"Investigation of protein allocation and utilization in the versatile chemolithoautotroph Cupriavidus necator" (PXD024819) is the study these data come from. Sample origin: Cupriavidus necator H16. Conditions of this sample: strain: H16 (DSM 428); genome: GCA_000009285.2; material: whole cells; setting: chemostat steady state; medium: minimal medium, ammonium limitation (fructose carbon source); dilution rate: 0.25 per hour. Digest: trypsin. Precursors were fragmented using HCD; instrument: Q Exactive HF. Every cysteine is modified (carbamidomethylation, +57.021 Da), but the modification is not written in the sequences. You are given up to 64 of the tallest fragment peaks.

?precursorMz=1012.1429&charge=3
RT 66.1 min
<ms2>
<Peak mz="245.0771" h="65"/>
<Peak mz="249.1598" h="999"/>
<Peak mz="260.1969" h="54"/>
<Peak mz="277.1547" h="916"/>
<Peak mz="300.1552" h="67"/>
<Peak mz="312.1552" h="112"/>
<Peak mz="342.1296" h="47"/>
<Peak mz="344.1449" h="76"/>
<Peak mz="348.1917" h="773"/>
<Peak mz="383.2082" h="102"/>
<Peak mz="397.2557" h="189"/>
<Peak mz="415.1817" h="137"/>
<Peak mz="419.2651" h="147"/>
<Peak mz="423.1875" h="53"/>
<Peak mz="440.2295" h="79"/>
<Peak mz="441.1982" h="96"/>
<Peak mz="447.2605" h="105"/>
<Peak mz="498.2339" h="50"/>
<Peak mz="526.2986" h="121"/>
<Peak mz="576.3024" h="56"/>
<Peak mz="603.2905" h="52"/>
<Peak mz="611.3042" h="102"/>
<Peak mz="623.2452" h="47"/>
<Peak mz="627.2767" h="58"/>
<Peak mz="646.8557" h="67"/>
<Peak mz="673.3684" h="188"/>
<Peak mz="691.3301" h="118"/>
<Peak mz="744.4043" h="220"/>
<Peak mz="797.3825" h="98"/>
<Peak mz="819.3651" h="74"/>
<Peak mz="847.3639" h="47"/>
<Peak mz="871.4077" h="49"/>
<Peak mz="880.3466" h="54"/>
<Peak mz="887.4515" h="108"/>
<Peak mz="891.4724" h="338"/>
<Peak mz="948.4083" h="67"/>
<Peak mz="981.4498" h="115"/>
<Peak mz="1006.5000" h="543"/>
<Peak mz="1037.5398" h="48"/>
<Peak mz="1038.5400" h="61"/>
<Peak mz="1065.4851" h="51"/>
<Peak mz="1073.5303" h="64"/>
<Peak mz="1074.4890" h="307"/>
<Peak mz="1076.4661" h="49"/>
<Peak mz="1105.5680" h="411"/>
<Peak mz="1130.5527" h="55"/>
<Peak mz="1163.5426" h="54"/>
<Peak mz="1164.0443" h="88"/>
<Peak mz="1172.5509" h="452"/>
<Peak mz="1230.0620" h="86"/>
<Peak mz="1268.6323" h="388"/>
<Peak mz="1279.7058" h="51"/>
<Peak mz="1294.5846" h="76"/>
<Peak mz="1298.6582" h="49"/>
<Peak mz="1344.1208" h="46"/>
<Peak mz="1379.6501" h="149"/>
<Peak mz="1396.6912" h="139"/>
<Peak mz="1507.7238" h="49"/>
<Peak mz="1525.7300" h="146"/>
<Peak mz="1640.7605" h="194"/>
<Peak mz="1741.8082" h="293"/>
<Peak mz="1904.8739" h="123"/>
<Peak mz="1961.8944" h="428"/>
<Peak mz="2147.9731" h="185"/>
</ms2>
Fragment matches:
| m/z | ion |
|---|---|
| 260.1969 | y2+ +LK |
| 397.2557 | y3+ +H |
| 526.2986 | y4+ +E |
| 673.3684 | y5+ +F |
| 744.4043 | y6+ +A |
| 891.4724 | y7+ +F |
| 1006.5000 | y8+ +D |
| 1105.5680 | y9+ +V |
| 1268.6323 | y10+ +Y |
| 1396.6912 | y11+ +Q |
| 1525.7300 | y12+ +E |
| 1640.7605 | y13+ +D |
| 1741.8082 | y14+ +T |
| 871.4077 | y14++ |
| 1904.8739 | y15+ +Y |
| 1961.8944 | y16+ +G |
| 981.4498 | y16++ |
| 2147.9731 | y17+ +W |
| 1074.4890 | y17++ |
| 1172.5509 | y19++ +PV |
| 1230.0620 | y20++ +D |
| 1294.5846 | y21++ +E |
| 1344.1208 | y22++ +V |
| 1379.6501 | y23++ +A |
| 277.1547 | b2+ +YL |
| 348.1917 | b3+ +A |
| 447.2605 | b4+ +V |
| 576.3024 | b5+ +E |
| 691.3301 | b6+ +D |
| 887.4515 | b8+ +PV |
| 1073.5303 | b9+ +W |
| 1130.5527 | b10+ +G |
| 1507.7238 | y12-H2O+ |
| 1065.4851 | y17-H2O++ |
| 1163.5426 | y19-H2O++ |
| 1164.0443 | y19-NH3++ |
| 249.1598 | a2+ |
| 419.2651 | a4+ |
| 245.0771 | ED internal |
| 300.1552 | AVE internal |
| 312.1552 | DPV internal |
| 342.1296 | EDP internal |
| 344.1449 | VED internal |
| 383.2082 | PVW internal |
| 415.1817 | AVED internal |
| 440.2295 | PVWG internal |
| 441.1982 | VEDP internal |
| 498.2339 | DPVW internal |
| 603.2905 | PVWGY internal |
Putative peptide: YLAVEDPVWGYTDEQYVDFAFEHLK 99%
PTMs: none; Precursor mass error: -0.1 ppm; Share of listed intensity explained: 91%; Cleavages seen: 21 of 24; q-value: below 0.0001; Precursor neutral mass: 3033.407 Da